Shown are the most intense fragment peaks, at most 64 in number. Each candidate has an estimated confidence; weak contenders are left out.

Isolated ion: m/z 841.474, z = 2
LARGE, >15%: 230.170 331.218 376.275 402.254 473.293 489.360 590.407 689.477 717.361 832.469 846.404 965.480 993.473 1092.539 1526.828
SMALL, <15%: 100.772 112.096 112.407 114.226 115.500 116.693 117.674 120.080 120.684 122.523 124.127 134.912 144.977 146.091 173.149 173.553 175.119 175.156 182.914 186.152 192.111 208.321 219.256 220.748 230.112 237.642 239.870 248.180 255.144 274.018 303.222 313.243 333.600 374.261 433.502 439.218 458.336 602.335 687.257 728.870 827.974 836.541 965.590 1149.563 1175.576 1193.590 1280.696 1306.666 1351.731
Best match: [TMT6plex]-TAAEN[Deamidated]EFVTLK[TMT6plex]
Probability: 0.99
Other possibilities: -
Calculated monoisotopic mass: 1680.9340 Da
Intensity explained: 66%
Order not shown by the fragments: none
Peak identities: 230.17 intact tag; 717.36 b5; 376.28 y1; 993.47 b7; 846.40 b6; 590.41 y3; 331.22 b1; 402.25 b2; 832.47 precursor-H2O(2+); 689.48 y4; 1092.54 b8; 489.36 y2; 965.48 a7; 473.29 b3; 602.34 b4; 1175.58 b9-H2O; 1306.67 b10; 303.22 a1; 1193.59 b9; 1280.70 y9; 1351.73 y10; 836.54 y5; 965.59 y6; 374.26 a2; 120.08 imm(F)

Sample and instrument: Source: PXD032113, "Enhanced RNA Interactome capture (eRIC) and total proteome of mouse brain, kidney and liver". Material from Mus musculus was analysed. enzyme=trypsin. Measurements were performed with Orbitrap Fusion Lumos as the instrument.